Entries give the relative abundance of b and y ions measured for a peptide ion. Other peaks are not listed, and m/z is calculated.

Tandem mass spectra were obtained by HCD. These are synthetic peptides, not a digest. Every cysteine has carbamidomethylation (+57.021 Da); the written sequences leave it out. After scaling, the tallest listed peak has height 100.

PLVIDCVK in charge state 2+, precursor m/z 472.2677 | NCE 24
m_z: 147.113, rel: 21, annotation: y(1)
m_z: 211.144, rel: 66, annotation: b(2)
m_z: 246.181, rel: 5, annotation: y(2)
m_z: 310.213, rel: 20, annotation: b(3)
m_z: 406.212, rel: 7, annotation: y(3)
m_z: 423.297, rel: 3, annotation: b(4)
m_z: 521.239, rel: 16, annotation: y(4)
m_z: 634.323, rel: 50, annotation: y(5)
m_z: 698.354, rel: 4, annotation: b(6)
m_z: 733.391, rel: 100, annotation: y(6)
m_z: 846.475, rel: 32, annotation: y(7)

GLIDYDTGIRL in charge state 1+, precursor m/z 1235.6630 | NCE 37
m_z: 171.113, rel: 15, annotation: b(2)
m_z: 284.197, rel: 7, annotation: b(3)
m_z: 288.203, rel: 9, annotation: y(2)
m_z: 399.224, rel: 10, annotation: b(4)
m_z: 401.287, rel: 2, annotation: y(3)
m_z: 458.309, rel: 9, annotation: y(4)
m_z: 559.356, rel: 100, annotation: y(5)
m_z: 562.287, rel: 2, annotation: b(5)
m_z: 674.383, rel: 4, annotation: y(6)
m_z: 778.362, rel: 2, annotation: b(7)
m_z: 835.383, rel: 2, annotation: b(8)
m_z: 837.446, rel: 50, annotation: y(7)
m_z: 952.473, rel: 4, annotation: y(8)
m_z: 1104.568, rel: 5, annotation: b(10)

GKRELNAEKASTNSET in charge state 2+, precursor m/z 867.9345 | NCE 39
m_z: 120.066, rel: 4, annotation: y(1)
m_z: 186.124, rel: 7, annotation: b(2)
m_z: 342.225, rel: 16, annotation: b(3)
m_z: 449.741, rel: 11, annotation: b(8)++
m_z: 471.267, rel: 11, annotation: b(4)
m_z: 513.788, rel: 14, annotation: b(9)++
m_z: 549.307, rel: 30, annotation: b(10)++
m_z: 584.352, rel: 11, annotation: b(5)
m_z: 592.823, rel: 6, annotation: b(11)++
m_z: 643.347, rel: 5, annotation: b(12)++
m_z: 698.394, rel: 31, annotation: b(6)
m_z: 700.368, rel: 7, annotation: b(13)++
m_z: 769.432, rel: 30, annotation: b(7)
m_z: 898.474, rel: 100, annotation: b(8)
m_z: 1026.569, rel: 46, annotation: b(9)
m_z: 1097.606, rel: 19, annotation: b(10)
m_z: 1184.638, rel: 5, annotation: b(11)